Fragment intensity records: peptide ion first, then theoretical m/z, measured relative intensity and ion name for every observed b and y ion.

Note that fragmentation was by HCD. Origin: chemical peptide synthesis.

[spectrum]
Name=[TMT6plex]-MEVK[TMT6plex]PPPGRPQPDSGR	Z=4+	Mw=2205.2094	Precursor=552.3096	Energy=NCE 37
• 473.7934 [100] <b4^2>
• 319.1725 [93] <y3>
• 630.0220 [75] <b13^3>
• 630.8258 [51] <y12^2>
• 756.3635 [45] <y7>
• 531.2521 [39] <y5>
• 678.0399 [34] <b15^3>
• 484.2917 [33] <b9^3>
• 490.2533 [23] <b2>
• 175.1190 [17] <y1>
• 572.9951 [17] <y14^3>
• 522.3198 [14] <b5^2>
• 616.0093 [13] <y15^3>
• 582.2994 [11] <y11^2>
• 559.3288 [10] <b11^3>
• 647.8833 [10] <b8^2>
• 589.3217 [9] <b3>
• 539.9723 [8] <y13^3>
• 361.2107 [7] <b1>
• 659.0327 [7] <b14^3>
• 378.6854 [6] <y7^2>
• 533.7731 [6] <y10^2>
• 266.1297 [4] <y5^2>
• 434.1994 [4] <y4>
• 232.1404 [2] <y2>
• 809.4548 [2] <y13^2>
• 858.9890 [2] <y14^2>
• 923.5103 [2] <y15^2>
• 388.5354 [1] <y11^3>
• 420.8863 [1] <y12^3>
• 570.8462 [1] <b6^2>
• 725.9339 [1] <b9^2>
• 774.4603 [1] <b10^2>
• 912.4646 [1] <y8>
• 1260.6444 [1] <y12>

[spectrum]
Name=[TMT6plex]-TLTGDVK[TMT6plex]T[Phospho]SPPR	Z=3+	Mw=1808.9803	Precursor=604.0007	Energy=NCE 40
• 717.3980 [100] <b5>
• 175.1190 [49] <y1>
• 369.2245 [45] <y3>
• 456.2565 [44] <y4>
• 587.3658 [32] <b7^2>
• 331.2179 [30] <b1>
• 444.3019 [25] <b2>
• 602.3711 [14] <b4>
• 272.1717 [13] <y2>
• 545.3496 [13] <b3>
• 816.4664 [7] <b6>
• 818.4416 [5] <b11^2>

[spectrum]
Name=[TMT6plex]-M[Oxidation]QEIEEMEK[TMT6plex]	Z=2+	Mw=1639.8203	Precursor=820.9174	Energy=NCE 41
• 376.2757 [100] <y1>
• 636.3588 [51] <y3>
• 505.3183 [45] <y2>
• 894.4440 [37] <y5>
• 765.4014 [36] <y4>
• 1007.5281 [22] <y6>
• 377.2056 [13] <b1>
• 747.3909 [11] <b4>
• 876.4334 [11] <b5>
• 634.3068 [10] <b3>
• 1136.5707 [10] <y7>
• 1264.6293 [10] <y8>
• 1005.4760 [4] <b6>

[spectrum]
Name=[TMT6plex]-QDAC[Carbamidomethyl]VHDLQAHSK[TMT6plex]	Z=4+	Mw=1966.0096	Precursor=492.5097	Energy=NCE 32
• 463.3078 [100] <y2>
• 582.8198 [63] <y8^2>
• 528.2425 [46] <b7^2>
• 473.2557 [44] <b2>
• 704.3235 [43] <b4>
• 648.8138 [41] <b9^2>
• 684.3324 [40] <b10^2>
• 514.2903 [38] <y7^2>
• 544.2928 [31] <b3>
• 388.8823 [30] <y8^3>
• 803.3919 [25] <b5>
• 300.6870 [23] <y3^2>
• 584.7845 [22] <b8^2>
• 376.2757 [20] <y1>
• 600.3667 [19] <y3>
• 498.9277 [17] <y11^3>
• 632.3540 [15] <y9^2>
• 470.7290 [11] <b6^2>
• 671.4038 [10] <y4>
• 502.2437 [8] <b11^3>
• 336.2055 [7] <y4^2>
• 712.3693 [7] <y10^2>
• 421.9051 [6] <y9^3>
• 475.2486 [6] <y10^3>
• 358.2288 [5] <b1>
• 531.2543 [4] <b12^3>
• 799.4623 [4] <y5>
• 805.4014 [4] <y12^2>
• 912.5464 [3] <y6>
• 400.2348 [2] <y5^2>
• 747.8879 [2] <y11^2>
• 796.3779 [2] <b12^2>
• 1027.5734 [1] <y7>

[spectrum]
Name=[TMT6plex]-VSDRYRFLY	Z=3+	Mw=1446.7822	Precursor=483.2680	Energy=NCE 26
• 459.2532 [100] <y6^2>
• 531.2976 [70] <b3>
• 182.0812 [38] <y1>
• 344.2030 [19] <b4^2>
• 761.3981 [18] <y5>
• 295.1652 [4] <y2>
• 329.2386 [4] <b1>
• 503.7852 [4] <b6^2>
• 560.2827 [4] <y8^2>
• 598.3348 [4] <y4>
• 416.2707 [3] <b2>
• 633.8615 [3] <b8^2>
• 425.7346 [2] <b5^2>

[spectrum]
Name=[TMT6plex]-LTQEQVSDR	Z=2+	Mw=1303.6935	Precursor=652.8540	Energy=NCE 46
• 175.1190 [100] <y1>
• 701.4031 [37] <b4>
• 572.3605 [34] <b3>
• 343.2543 [32] <b1>
• 444.3019 [27] <b2>
• 829.4617 [18] <b5>
• 604.3049 [15] <y5>
• 377.1779 [10] <y3>
• 962.4537 [10] <y8>
• 476.2463 [8] <y4>
• 290.1459 [7] <y2>
• 733.3475 [5] <y6>
• 861.4061 [4] <y7>
• 928.5301 [1] <b6>

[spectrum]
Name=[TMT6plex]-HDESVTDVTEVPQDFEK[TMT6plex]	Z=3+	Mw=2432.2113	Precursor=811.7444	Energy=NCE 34
• 507.2405 [100] <b7^2>
• 992.5250 [88] <y6>
• 496.7661 [41] <y6^2>
• 1013.4737 [28] <b7>
• 652.3867 [27] <y3>
• 767.4137 [26] <y4>
• 376.2757 [21] <y1>
• 797.3991 [19] <b5>
• 505.3183 [17] <y2>
• 556.7747 [13] <b8^2>
• 607.2985 [13] <b9^2>
• 399.2032 [12] <b5^2>
• 1342.6324 [12] <b10>
• 449.7270 [11] <b6^2>
• 698.3307 [11] <b4>
• 1112.5421 [10] <b8>
• 482.2561 [8] <b2>
• 895.4723 [8] <y5>
• 898.4468 [8] <b6>
• 349.6690 [7] <b4^2>
• 611.2986 [7] <b3>
• 671.8198 [6] <b10^2>
• 1441.7008 [6] <b11>
• 367.2291 [4] <b1>
• 1091.5934 [4] <y7>
• 546.3004 [3] <y7^2>
• 1213.5898 [3] <b9>
• 306.1530 [2] <b3^2>
• 448.2398 [2] <y5^2>
• 1220.6360 [2] <y8>
• 1321.6837 [2] <y9>

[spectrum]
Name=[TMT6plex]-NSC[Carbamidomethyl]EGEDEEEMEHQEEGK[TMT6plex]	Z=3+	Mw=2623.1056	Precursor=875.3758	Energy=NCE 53
• 344.2131 [100] <b1>
• 1021.4094 [78] <b7>
• 431.2452 [72] <b2>
• 591.2758 [63] <b3>
• 720.3184 [60] <b4>
• 433.2972 [57] <y2>
• 777.3398 [44] <b5>
• 562.3398 [28] <y3>
• 376.2757 [22] <y1>
• 691.3824 [20] <y4>
• 906.3824 [20] <b6>
• 1150.4520 [15] <b8>
• 819.4410 [9] <y5>

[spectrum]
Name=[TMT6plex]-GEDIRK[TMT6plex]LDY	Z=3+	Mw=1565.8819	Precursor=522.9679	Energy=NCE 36
• 531.2612 [100] <b3>
• 518.8213 [95] <y6^2>
• 416.2343 [6] <b2>
• 767.4501 [4] <y4>
• 182.0812 [2] <y1>
• 462.2792 [2] <y5^2>
• 644.3453 [2] <b4>
• 287.1917 [1] <b1>
• 297.1081 [1] <y2>
• 576.3347 [1] <y7^2>